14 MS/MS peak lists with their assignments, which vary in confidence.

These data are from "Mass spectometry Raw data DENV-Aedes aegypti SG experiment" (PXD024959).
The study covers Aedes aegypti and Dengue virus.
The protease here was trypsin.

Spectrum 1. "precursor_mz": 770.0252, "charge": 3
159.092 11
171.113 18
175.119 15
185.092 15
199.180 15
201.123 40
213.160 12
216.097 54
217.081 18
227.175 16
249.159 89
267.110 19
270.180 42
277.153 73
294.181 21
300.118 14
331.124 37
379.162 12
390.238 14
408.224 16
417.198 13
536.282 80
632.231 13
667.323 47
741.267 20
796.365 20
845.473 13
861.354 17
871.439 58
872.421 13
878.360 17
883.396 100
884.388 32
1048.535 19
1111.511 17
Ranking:
* TNDW(ox)DFVVTTDISEMGANFK at M+2, probability 0.85
* other, probability 0.15
Mods: oxidation on W4; Explained intensity: 53%; Stretches of unproven order: T1-N2, W4-T10, D11-I12, G16-A17, F19-K20
Peaks accounted for: [(294.181, "y2+"), (408.224, "y3+"), (536.282, "y5+"), (667.323, "y6+"), (796.365, "y7+"), (883.396, "y8+"), (1111.511, "y10+"), (216.097, "b2+"), (331.124, "b3+"), (277.153, "y2-NH3+"), (201.123, "internal VT"), (217.081, "internal TD"), (417.198, "internal VTTD"), (159.092, "W immonium")]

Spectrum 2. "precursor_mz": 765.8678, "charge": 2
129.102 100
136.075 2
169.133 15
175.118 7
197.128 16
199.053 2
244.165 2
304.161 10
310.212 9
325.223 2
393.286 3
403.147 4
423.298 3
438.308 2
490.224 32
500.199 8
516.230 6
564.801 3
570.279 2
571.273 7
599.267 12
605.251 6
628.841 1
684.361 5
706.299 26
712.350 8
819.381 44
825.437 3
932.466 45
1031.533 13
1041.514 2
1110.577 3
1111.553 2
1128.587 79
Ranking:
* C(pyrocam)MKPVILTDGEER, probability 0.75
* other, probability 0.25
Peaks accounted for: [(175.118, "y1+"), (304.161, "y2+"), (490.224, "y4+"), (605.251, "y5+"), (706.299, "y6+"), (819.381, "y7+"), (932.466, "y8+"), (1031.533, "y9+"), (1128.587, "y10+"), (564.801, "y10++"), (628.841, "y11++"), (403.147, "b3+"), (500.199, "b4+"), (599.267, "b5+"), (712.350, "b6+"), (825.437, "b7+"), (1041.514, "b9+"), (1110.577, "y10-H2O+"), (1111.553, "y10-NH3+"), (571.273, "a5+"), (684.361, "a6+"), (169.133, "internal PV-CO"), (197.128, "internal PV"), (310.212, "internal PVI"), (325.223, "internal KPV"), (423.298, "internal PVIL"), (438.308, "internal KPVI")]

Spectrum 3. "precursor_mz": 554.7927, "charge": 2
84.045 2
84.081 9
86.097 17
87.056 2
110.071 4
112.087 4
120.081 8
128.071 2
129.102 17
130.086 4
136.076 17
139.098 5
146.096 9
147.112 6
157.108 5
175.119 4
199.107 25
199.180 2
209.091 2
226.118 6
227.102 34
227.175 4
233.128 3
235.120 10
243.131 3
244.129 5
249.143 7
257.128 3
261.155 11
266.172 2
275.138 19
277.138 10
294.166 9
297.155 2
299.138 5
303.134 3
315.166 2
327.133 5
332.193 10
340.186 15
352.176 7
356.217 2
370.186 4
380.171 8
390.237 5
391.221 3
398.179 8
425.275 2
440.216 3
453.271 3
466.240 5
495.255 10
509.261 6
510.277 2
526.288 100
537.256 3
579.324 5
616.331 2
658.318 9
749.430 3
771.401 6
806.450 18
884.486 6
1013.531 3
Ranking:
* (+26)-EFGGLIYQR, probability 0.65
* other, probability 0.35
Peaks accounted for: [(175.119, "y1+"), (466.240, "y3+"), (579.324, "y4+"), (749.430, "y6+"), (806.450, "y7+"), (303.134, "b2+"), (157.108, "y1-H2O+"), (128.071, "a1+"), (275.138, "a2+"), (84.045, "E-H2O immonium"), (86.097, "L/I immonium"), (112.087, "R-NH3 immonium"), (120.081, "F immonium"), (136.076, "Y immonium")]

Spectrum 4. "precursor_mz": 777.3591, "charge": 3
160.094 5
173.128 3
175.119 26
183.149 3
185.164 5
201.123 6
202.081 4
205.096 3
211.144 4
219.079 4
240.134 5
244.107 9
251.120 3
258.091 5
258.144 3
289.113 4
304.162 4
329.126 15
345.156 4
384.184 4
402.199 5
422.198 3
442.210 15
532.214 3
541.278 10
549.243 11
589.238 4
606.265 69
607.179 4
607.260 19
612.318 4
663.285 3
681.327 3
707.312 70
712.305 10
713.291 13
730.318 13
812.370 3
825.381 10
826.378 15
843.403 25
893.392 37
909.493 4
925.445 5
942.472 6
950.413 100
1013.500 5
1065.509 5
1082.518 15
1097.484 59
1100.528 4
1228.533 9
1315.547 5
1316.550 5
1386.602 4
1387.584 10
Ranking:
* LSNSPC(cam)ALVASMFGWTGNMER at M+2, probability 0.99
Mods: carbamidomethylation on C6; Explained intensity: 90%; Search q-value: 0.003; From protein: Heat shock protein 83 (AaeL_AAEL012827, A0A1S4FX86); Residues: 647-667; Protein's organism: Aedes aegypti; Stretches of unproven order: L1-S2, N3-S4, P5-A7, N18-M19
Peaks accounted for: [(175.119, "y1+"), (304.162, "y2+"), (549.243, "y4+"), (606.265, "y5+"), (707.312, "y6+"), (893.392, "y7+"), (950.413, "y8+"), (1097.484, "y9+"), (1228.533, "y10+"), (1315.547, "y11+"), (1386.602, "y12+"), (201.123, "b2+"), (402.199, "b4+"), (730.318, "b7+"), (843.403, "b8+"), (942.472, "b9+"), (1013.500, "b10+"), (1100.528, "b11+"), (532.214, "y4-NH3+"), (589.238, "y5-NH3+"), (345.156, "y6-H2O++"), (384.184, "b4-H2O+"), (712.305, "b7-H2O+"), (713.291, "b7-NH3+"), (825.381, "b8-H2O+"), (826.378, "b8-NH3+"), (925.445, "b9-NH3+"), (1082.518, "b11-H2O+"), (173.128, "a2+"), (202.081, "internal SN"), (205.096, "internal FG"), (219.079, "internal SM"), (240.134, "internal VAS-H2O"), (244.107, "internal GW"), (258.091, "internal PC(cam)"), (258.144, "internal VAS"), (289.113, "internal SNS"), (329.126, "internal PC(cam)A"), (442.210, "internal PC(cam)AL"), (541.278, "internal PC(cam)ALV"), (612.318, "internal PC(cam)ALVA"), (1316.550, "y11+ 13C")]

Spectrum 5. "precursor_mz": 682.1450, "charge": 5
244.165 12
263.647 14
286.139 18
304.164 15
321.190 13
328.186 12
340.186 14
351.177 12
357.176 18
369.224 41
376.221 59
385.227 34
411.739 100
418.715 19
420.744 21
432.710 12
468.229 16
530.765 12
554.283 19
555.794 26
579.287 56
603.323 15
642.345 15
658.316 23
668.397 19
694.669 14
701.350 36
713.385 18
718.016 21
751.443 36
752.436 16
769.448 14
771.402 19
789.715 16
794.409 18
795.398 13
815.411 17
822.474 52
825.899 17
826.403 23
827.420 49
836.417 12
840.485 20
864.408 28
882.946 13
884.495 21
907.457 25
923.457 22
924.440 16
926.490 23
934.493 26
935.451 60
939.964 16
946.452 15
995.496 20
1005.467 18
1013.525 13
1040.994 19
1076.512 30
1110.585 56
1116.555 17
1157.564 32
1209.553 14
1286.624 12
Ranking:
* IIQDTAANVIDVAAMDIHNIEPHEYNDRVK at M+2, probability 0.90
Mods: none; Explained intensity: 32%; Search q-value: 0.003; From protein: Ragulator complex protein LAMTOR1 (AaeL_AAEL000562, A0A1S4EW74); Residues: 74-103; Protein's organism: Aedes aegypti; Stretches of unproven order: I1-A6, I10-V12, D16-I17, H18-I20, Y25-K30
Peaks accounted for: [(794.409, "y6+"), (923.457, "y7+"), (530.765, "y8++"), (1157.564, "y9+"), (579.287, "y9++"), (1286.624, "y10+"), (825.899, "y13++"), (939.964, "y15++"), (1005.467, "y16++"), (1040.994, "y17++"), (1076.512, "y18++"), (718.016, "y18+++"), (642.345, "b6+"), (713.385, "b7+"), (827.420, "b8+"), (926.490, "b9+"), (554.283, "b5-NH3+"), (286.139, "internal DVA"), (328.186, "internal VID"), (340.186, "internal IEP"), (357.176, "internal IQD"), (826.403, "y13++ 13C")]

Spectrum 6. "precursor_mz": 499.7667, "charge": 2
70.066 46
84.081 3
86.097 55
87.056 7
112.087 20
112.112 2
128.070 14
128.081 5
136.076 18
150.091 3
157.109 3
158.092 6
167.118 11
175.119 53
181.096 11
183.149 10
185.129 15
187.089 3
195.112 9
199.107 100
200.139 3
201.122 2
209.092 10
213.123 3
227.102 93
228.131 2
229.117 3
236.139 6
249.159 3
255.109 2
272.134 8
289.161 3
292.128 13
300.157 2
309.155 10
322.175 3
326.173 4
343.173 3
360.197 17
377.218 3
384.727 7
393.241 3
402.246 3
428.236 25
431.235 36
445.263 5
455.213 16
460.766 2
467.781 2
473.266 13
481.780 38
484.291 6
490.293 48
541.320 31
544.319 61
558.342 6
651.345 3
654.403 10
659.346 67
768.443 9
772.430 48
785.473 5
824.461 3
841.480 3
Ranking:
* (+26)-EALDLAANR, probability 0.85
* other, probability 0.15
Mods: an acetaldehyde adduct on the N-terminus; Explained intensity: 62%; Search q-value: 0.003; From protein: Uncharacterized protein (110675609, A0A6I8U0E2); Residues: 174-182; Protein's organism: Aedes aegypti; Stretches of unproven order: E1-A2
Peaks accounted for: [(175.119, "y1+"), (289.161, "y2+"), (360.197, "y3+"), (431.235, "y4+"), (544.319, "y5+"), (659.346, "y6+"), (772.430, "y7+"), (227.102, "b2+"), (455.213, "b4+"), (157.109, "y1-H2O+"), (158.092, "y1-NH3+"), (272.134, "y2-NH3+"), (343.173, "y3-NH3+"), (209.092, "b2-H2O+"), (322.175, "b3-H2O+"), (128.070, "a1+"), (199.107, "a2+"), (185.129, "internal AL"), (201.122, "internal LD-CO"), (229.117, "internal LD"), (300.157, "internal ALD"), (86.097, "L/I immonium"), (87.056, "N immonium"), (112.087, "R-NH3 immonium")]

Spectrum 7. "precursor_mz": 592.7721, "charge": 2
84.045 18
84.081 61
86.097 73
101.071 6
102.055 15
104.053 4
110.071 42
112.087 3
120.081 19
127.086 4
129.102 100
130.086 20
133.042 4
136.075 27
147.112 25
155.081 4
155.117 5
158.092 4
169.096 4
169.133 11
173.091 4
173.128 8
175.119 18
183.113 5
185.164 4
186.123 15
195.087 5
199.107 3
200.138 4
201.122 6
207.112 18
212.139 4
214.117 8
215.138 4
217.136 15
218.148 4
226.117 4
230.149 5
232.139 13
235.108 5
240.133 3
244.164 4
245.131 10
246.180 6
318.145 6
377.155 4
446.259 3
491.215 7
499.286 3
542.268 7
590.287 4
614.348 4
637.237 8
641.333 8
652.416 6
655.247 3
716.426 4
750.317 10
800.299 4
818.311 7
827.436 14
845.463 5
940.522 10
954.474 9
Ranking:
* SFTVC(cam)VGSN(deam)GR, probability 0.75
* other, probability 0.25
Peaks accounted for: [(175.119, "y1+"), (232.139, "y2+"), (491.215, "y5+"), (590.287, "y6+"), (750.317, "y7+"), (235.108, "b2+"), (158.092, "y1-NH3+"), (318.145, "b3-H2O+"), (207.112, "a2+"), (112.087, "R-NH3 immonium"), (120.081, "F immonium"), (133.042, "C(cam) immonium")]

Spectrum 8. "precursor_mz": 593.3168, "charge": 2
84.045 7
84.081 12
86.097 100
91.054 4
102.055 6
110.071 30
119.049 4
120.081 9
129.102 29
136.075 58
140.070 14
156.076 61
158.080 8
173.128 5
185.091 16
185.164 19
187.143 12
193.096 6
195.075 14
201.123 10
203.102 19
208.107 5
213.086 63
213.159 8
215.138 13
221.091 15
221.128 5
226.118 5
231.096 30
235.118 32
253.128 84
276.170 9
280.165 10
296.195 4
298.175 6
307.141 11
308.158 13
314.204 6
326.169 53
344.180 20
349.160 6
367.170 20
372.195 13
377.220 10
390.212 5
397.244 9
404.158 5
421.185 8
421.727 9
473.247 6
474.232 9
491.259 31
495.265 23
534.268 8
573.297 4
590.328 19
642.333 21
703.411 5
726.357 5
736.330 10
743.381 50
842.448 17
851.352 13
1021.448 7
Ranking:
* ETLVTFKNPH, probability 0.99
Mods: none; Explained intensity: 71%; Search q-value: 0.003; Cleavage: one end was not made by the enzyme; Stretches of unproven order: E1-T2
Peaks accounted for: [(156.076, "y1+"), (253.128, "y2+"), (367.170, "y3+"), (495.265, "y4+"), (642.333, "y5+"), (743.381, "y6+"), (372.195, "y6++"), (842.448, "y7+"), (421.727, "y7++"), (231.096, "b2+"), (344.180, "b3+"), (235.118, "y2-H2O+"), (349.160, "y3-H2O+"), (726.357, "y6-NH3+"), (213.086, "b2-H2O+"), (326.169, "b3-H2O+"), (102.055, "a1+"), (203.102, "a2+"), (173.128, "internal VT-CO"), (185.164, "internal LV-CO"), (187.143, "internal TL-CO"), (201.123, "internal VT"), (213.159, "internal LV"), (215.138, "internal TL"), (276.170, "internal FK"), (296.195, "internal TLV-H2O"), (314.204, "internal TLV"), (390.212, "internal FKN"), (491.259, "internal TFKN"), (84.045, "E-H2O immonium"), (84.081, "K-NH3 immonium"), (86.097, "L/I immonium"), (110.071, "H immonium"), (120.081, "F immonium")]

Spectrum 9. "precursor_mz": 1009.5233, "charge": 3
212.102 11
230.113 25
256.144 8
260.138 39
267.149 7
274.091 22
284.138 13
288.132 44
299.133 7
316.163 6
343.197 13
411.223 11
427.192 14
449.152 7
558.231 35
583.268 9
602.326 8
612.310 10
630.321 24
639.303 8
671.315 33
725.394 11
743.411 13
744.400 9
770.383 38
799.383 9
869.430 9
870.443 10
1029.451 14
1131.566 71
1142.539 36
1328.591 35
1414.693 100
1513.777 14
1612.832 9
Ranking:
* TWTQLIPNSQMIVVPWPIDETDKWK at M+1, probability 0.90
Mods: none; Explained intensity: 69%; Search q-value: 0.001; From protein: AAEL006343-PA (AaeL_AAEL006343, A0A1S4FD71); Residues: 525-549; Protein's organism: Aedes aegypti; Stretches of unproven order: T1-W2, T3-L5, P7-I12, P15-W16, P17-K25
Peaks accounted for: [(1131.566, "y9+"), (1414.693, "y11+"), (1513.777, "y12+"), (1612.832, "y13+"), (288.132, "b2+"), (630.321, "b5+"), (743.411, "b6+"), (316.163, "y2-NH3+"), (612.310, "b5-H2O+"), (725.394, "b6-H2O+"), (260.138, "a2+"), (602.326, "a5+"), (212.102, "internal PN"), (230.113, "internal TQ"), (256.144, "internal PW-CO"), (284.138, "internal PW"), (299.133, "internal PNS"), (343.197, "internal TQL"), (427.192, "internal PNSQ"), (558.231, "internal PNSQM"), (671.315, "internal PNSQMI")]

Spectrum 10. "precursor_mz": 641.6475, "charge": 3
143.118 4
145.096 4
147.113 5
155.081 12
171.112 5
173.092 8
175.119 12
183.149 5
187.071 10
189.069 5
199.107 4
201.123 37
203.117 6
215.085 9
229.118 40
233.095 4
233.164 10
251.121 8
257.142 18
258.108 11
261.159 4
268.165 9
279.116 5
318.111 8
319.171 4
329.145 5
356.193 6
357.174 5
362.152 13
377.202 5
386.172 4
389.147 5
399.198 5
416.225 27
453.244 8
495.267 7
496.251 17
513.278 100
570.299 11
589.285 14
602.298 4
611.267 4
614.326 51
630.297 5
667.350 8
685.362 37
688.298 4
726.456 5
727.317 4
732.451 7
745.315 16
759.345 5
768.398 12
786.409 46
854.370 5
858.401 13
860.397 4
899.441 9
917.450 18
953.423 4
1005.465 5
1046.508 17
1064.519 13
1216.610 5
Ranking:
* VEMGEAAGIFMTATPPGSR at M+1, probability 0.90
Mods: none; Explained intensity: 82%; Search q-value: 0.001; Stretches of unproven order: V1-E2, M3-A7, G17-S18
Peaks accounted for: [(175.119, "y1+"), (319.171, "y3+"), (416.225, "y4+"), (513.278, "y5+"), (257.142, "y5++"), (614.326, "y6+"), (685.362, "y7+"), (786.409, "y8+"), (917.450, "y9+"), (1064.519, "y10+"), (229.118, "b2+"), (688.298, "b7+"), (745.315, "b8+"), (858.401, "b9+"), (1005.465, "b10+"), (399.198, "y4-NH3+"), (495.267, "y5-H2O+"), (496.251, "y5-NH3+"), (667.350, "y7-H2O+"), (768.398, "y8-H2O+"), (899.441, "y9-H2O+"), (1046.508, "y10-H2O+"), (1216.610, "y12-H2O+"), (201.123, "a2+"), (143.118, "internal GI-CO"), (145.096, "internal TA-CO"), (155.081, "internal PG"), (171.112, "internal GI"), (173.092, "internal TA"), (187.071, "internal GE"), (189.069, "internal MG"), (199.107, "internal TP"), (215.085, "internal MT-H2O"), (233.095, "internal MT"), (233.164, "internal IF-CO"), (251.121, "internal FM-CO"), (258.108, "internal GEA"), (261.159, "internal IF"), (279.116, "internal FM"), (318.111, "internal EMG"), (329.145, "internal GEAA"), (389.147, "internal MGEA")]

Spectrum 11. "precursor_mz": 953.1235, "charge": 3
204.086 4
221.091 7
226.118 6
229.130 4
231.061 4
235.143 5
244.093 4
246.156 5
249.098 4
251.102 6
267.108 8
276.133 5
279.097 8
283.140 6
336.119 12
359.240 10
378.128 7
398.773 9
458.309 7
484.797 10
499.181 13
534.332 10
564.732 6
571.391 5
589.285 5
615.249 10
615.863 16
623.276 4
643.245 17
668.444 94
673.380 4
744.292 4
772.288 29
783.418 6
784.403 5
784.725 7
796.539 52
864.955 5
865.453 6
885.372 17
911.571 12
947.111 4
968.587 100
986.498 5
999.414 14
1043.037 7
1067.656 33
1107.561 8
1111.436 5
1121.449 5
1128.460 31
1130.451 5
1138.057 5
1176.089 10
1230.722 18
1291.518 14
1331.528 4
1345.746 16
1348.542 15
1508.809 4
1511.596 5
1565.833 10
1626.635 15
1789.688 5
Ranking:
* DDFQHELNEYGYDYVGDKPLVLAR at M+1, probability 0.99
Mods: none; Explained intensity: 93%; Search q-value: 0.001; Stretches of unproven order: A23-R24
Peaks accounted for: [(246.156, "y2+"), (359.240, "y3+"), (458.309, "y4+"), (571.391, "y5+"), (668.444, "y6+"), (796.539, "y7+"), (398.773, "y7++"), (911.571, "y8+"), (968.587, "y9+"), (484.797, "y9++"), (1067.656, "y10+"), (534.332, "y10++"), (1230.722, "y11+"), (615.863, "y11++"), (1345.746, "y12+"), (673.380, "y12++"), (1508.809, "y13+"), (1565.833, "y14+"), (783.418, "y14++"), (864.955, "y15++"), (986.498, "y17++"), (1043.037, "y18++"), (1107.561, "y19++"), (1176.089, "y20++"), (231.061, "b2+"), (378.128, "b3+"), (643.245, "b5+"), (772.288, "b6+"), (885.372, "b7+"), (999.414, "b8+"), (1128.460, "b9+"), (564.732, "b9++"), (1291.518, "b10+"), (1348.542, "b11+"), (1511.596, "b12+"), (1626.635, "b13+"), (1789.688, "b14+"), (229.130, "y2-NH3+"), (1111.436, "b9-NH3+"), (1331.528, "b11-NH3+"), (615.249, "a5+"), (744.292, "a6+"), (947.111, "p-NH3+++"), (221.091, "internal YG"), (244.093, "internal NE"), (249.098, "internal HE-H2O"), (251.102, "internal YD-CO"), (267.108, "internal HE"), (276.133, "internal FQ"), (279.097, "internal YD"), (336.119, "internal GYD"), (499.181, "internal YGYD"), (865.453, "y15++ 13C")]

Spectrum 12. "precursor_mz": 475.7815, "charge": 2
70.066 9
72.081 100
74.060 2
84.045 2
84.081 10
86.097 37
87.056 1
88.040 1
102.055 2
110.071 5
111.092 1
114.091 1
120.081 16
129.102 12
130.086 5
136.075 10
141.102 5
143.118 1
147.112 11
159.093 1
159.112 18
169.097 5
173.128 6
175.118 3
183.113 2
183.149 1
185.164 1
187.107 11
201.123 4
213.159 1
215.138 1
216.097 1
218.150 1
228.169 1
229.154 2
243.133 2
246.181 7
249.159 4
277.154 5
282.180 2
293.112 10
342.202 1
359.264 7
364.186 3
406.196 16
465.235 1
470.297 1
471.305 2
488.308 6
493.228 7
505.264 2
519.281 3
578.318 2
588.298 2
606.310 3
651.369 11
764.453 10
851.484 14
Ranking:
* VSLYELVK, probability 0.99
Mods: none; Explained intensity: 86%; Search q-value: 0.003; Cleavage: one end was not made by the enzyme; Stretches of unproven order: none
Peaks accounted for: [(147.112, "y1+"), (246.181, "y2+"), (359.264, "y3+"), (488.308, "y4+"), (651.369, "y5+"), (764.453, "y6+"), (851.484, "y7+"), (187.107, "b2+"), (129.102, "y1-H2O+"), (130.086, "y1-NH3+"), (228.169, "y2-H2O+"), (229.154, "y2-NH3+"), (470.297, "y4-H2O+"), (169.097, "b2-H2O+"), (282.180, "b3-H2O+"), (159.112, "a2+"), (173.128, "internal SL-CO"), (183.113, "internal SL-H2O"), (185.164, "internal LV-CO"), (201.123, "internal SL"), (213.159, "internal LV"), (215.138, "internal EL-CO"), (243.133, "internal EL"), (249.159, "internal LY-CO"), (277.154, "internal LY"), (293.112, "internal YE"), (342.202, "internal ELV"), (364.186, "internal SLY"), (406.196, "internal LYE"), (493.228, "internal SLYE"), (505.264, "internal YELV"), (519.281, "internal LYEL"), (72.081, "V immonium"), (84.045, "E-H2O immonium"), (84.081, "K-NH3 immonium"), (86.097, "L/I immonium"), (102.055, "E immonium"), (136.075, "Y immonium")]

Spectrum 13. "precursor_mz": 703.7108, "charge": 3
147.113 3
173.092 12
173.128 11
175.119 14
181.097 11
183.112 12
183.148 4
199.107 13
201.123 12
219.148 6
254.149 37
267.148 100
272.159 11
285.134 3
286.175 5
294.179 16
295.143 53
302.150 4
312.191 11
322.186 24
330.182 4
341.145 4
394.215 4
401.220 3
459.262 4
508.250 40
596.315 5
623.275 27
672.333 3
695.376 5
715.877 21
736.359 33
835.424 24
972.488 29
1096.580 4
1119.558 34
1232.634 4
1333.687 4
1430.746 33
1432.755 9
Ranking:
* FFVTALPTIFHVLN(deam)GEFR, probability 0.99
Mods: deamidation on N14; Explained intensity: 92%; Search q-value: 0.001; Stretches of unproven order: T4-L6, G15-E16
Peaks accounted for: [(175.119, "y1+"), (322.186, "y2+"), (508.250, "y4+"), (623.275, "y5+"), (736.359, "y6+"), (835.424, "y7+"), (972.488, "y8+"), (1119.558, "y9+"), (1232.634, "y10+"), (1333.687, "y11+"), (1430.746, "y12+"), (715.877, "y12++"), (295.143, "b2+"), (394.215, "b3+"), (267.148, "a2+"), (173.092, "internal TA"), (173.128, "internal VT-CO"), (181.097, "internal PT-H2O"), (183.112, "internal VT-H2O"), (199.107, "internal PT"), (201.123, "internal VT"), (254.149, "internal VTA-H2O"), (272.159, "internal VTA"), (285.134, "internal FH"), (286.175, "internal TAL"), (294.179, "internal LPT-H2O"), (312.191, "internal LPT"), (459.262, "internal PTIF"), (596.315, "internal PTIFH")]

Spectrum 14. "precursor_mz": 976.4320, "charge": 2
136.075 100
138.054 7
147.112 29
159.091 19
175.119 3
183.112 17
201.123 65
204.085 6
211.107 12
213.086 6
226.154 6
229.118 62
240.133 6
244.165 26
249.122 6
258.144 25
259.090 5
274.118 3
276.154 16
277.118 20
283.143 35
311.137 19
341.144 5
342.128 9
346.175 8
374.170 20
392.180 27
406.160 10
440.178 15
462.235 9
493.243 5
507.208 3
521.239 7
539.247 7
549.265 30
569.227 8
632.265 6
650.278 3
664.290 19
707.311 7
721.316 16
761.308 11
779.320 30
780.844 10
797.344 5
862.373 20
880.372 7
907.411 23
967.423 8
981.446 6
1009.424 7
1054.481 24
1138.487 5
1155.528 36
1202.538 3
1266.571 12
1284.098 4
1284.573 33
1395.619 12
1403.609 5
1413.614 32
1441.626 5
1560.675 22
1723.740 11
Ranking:
* EVYFEETFKDDSWEK, probability 0.99
Mods: none; Explained intensity: 84%; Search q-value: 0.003; Cleavage: one end was not made by the enzyme; Stretches of unproven order: E1-V2
Peaks accounted for: [(147.112, "y1+"), (276.154, "y2+"), (462.235, "y3+"), (549.265, "y4+"), (664.290, "y5+"), (779.320, "y6+"), (907.411, "y7+"), (1054.481, "y8+"), (1155.528, "y9+"), (1284.573, "y10+"), (1413.614, "y11+"), (707.311, "y11++"), (1560.675, "y12+"), (780.844, "y12++"), (1723.740, "y13+"), (862.373, "y13++"), (229.118, "b2+"), (392.180, "b3+"), (539.247, "b4+"), (1403.609, "b11+"), (258.144, "y2-H2O+"), (761.308, "y6-H2O+"), (1138.487, "y9-NH3+"), (1266.571, "y10-H2O+"), (1395.619, "y11-H2O+"), (211.107, "b2-H2O+"), (374.170, "b3-H2O+"), (521.239, "b4-H2O+"), (650.278, "b5-H2O+"), (880.372, "b7-H2O+"), (201.123, "a2+"), (967.423, "p-H2O++"), (249.122, "internal TF"), (259.090, "internal EE"), (274.118, "internal SW"), (277.118, "internal FE"), (283.143, "internal YF-CO"), (311.137, "internal YF"), (406.160, "internal FEE"), (440.178, "internal YFE"), (507.208, "internal FEET"), (136.075, "Y immonium"), (159.091, "W immonium")]